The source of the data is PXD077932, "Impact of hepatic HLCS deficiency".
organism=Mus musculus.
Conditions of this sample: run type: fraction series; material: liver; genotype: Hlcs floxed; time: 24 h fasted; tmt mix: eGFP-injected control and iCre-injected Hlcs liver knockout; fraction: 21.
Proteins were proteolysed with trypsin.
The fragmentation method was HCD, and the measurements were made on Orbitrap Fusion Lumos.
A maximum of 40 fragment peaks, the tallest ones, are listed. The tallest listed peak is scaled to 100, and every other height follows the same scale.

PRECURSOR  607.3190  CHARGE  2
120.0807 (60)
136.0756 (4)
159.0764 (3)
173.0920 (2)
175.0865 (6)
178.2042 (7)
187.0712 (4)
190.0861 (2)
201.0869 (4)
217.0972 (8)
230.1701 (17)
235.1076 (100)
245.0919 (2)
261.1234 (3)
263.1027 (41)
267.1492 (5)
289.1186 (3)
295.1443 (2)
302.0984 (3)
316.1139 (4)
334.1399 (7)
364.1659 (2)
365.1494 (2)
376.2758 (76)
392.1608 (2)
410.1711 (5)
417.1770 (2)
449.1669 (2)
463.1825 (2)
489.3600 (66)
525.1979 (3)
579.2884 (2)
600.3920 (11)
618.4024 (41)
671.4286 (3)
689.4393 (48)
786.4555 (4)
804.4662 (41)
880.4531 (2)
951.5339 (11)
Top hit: DFFDAEIK[+229.1629] (confidence 99%)
Formula: C54[13C]4H85N10[15N]O17
Precursor mass error: +0.4 ppm
Explained intensity: 92%
Organism: Mus musculus
Order taken from the database: D1-F2
Annotated peaks: a2 235.1076 | y1 376.2758 | y2 489.3600 | imm F 120.0807 | y4 689.4393 | b2 263.1027 | y5 804.4662 | y3 618.4024 | intact tag 230.1701 | y6 951.5339 | y3-H2O 600.3920 | internal FDA 334.1399 | b3 410.1711 | internal FF-CO 267.1492 | y5-H2O 786.4555 | internal DAE 316.1139 | internal DA 187.0712 | internal AE 201.0869 | internal DA-CO 159.0764 | b4 525.1979 | y4-H2O 671.4286 | internal FDAE 463.1825 | b3-H2O 392.1608 | b2-H2O 245.0919 | internal FF 295.1443 | internal AE-CO 173.0920